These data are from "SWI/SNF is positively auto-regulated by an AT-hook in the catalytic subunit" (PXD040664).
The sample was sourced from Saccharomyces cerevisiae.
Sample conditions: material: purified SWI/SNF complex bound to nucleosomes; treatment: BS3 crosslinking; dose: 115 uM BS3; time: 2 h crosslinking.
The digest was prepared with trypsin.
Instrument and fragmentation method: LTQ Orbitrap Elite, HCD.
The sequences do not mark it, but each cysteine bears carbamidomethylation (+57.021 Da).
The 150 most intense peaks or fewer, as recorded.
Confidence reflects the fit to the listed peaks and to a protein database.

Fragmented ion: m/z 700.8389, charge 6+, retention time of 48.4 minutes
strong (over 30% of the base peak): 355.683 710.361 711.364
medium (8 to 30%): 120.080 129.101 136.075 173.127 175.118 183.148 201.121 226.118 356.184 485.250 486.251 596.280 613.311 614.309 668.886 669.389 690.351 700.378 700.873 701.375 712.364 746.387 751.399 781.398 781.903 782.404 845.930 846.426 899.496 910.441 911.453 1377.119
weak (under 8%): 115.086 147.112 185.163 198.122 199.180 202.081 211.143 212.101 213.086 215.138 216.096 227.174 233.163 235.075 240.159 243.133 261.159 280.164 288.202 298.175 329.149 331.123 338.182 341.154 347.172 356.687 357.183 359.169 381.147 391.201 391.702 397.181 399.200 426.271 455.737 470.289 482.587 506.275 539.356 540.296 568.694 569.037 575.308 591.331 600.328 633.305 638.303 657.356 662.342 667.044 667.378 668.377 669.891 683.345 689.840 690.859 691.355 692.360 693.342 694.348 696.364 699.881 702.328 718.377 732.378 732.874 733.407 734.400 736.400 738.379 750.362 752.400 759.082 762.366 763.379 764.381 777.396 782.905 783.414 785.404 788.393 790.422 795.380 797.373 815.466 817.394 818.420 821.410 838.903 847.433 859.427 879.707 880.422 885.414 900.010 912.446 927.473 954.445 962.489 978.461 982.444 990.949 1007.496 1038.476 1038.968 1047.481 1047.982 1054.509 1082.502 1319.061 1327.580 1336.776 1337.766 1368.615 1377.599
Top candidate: NPFNKPNIETGEN(deam)HN(deam)GQSISNENDVKPISIEAPQFYR [20%] / NPFNKPN(deam)IETGENHN(deam)GQSISNENDVKPISIEAPQFYR [15%] / NPFN(deam)KPNIETGENHN(deam)GQSISNENDVKPISIEAPQFYR [10%] / NPFNKPNIETGENHN(deam)GQSISNEN(deam)DVKPISIEAPQFYR [5%]
Localization is not certain.
Marked peaks, taking the likeliest candidate:
175.118 y1 +R
338.182 y2 +Y
485.250 y3 +F
243.133 y3^2+
613.311 y4 +Q
710.361 y5 +P
355.683 y5^2+
781.398 y6 +A
391.201 y6^2+
910.441 y7 +E
212.101 b2 +NP
359.169 b3 +F
1054.509 b9
797.373 b14^2+
990.949 b18^2+
1047.481 b19^2+ +I
596.280 y4-NH3
693.342 y5-NH3
347.172 y5-NH3^2+
764.381 y6-NH3
341.154 b3-H2O
795.380 b7-NH3
982.444 b18-NH3^2+
1038.476 b19-H2O^2+
1082.502 b20-NH3^2+
173.127 int(SI-CO)
183.148 int(PI-CO)
198.122 int(PQ-CO)
201.121 int(SI)
202.081 int(SN)
211.143 int(PI)
216.096 int(QS)
226.118 int(PQ)
280.164 int(PIS-H2O)
298.175 int(PIS)
331.123 int(SNE)
426.271 int(KPIS)
120.080 imm(F)
136.075 imm(Y)
356.184 y5^2+ isotope
356.687 y5^2+ 2nd isotope
391.702 y6^2+ isotope
486.251 y3 isotope
614.309 y4 isotope
694.348 y5-NH3 isotope
711.364 y5 isotope
712.364 y5 2nd isotope
782.404 y6 isotope
783.414 y6 2nd isotope
1047.982 b19^2+ isotope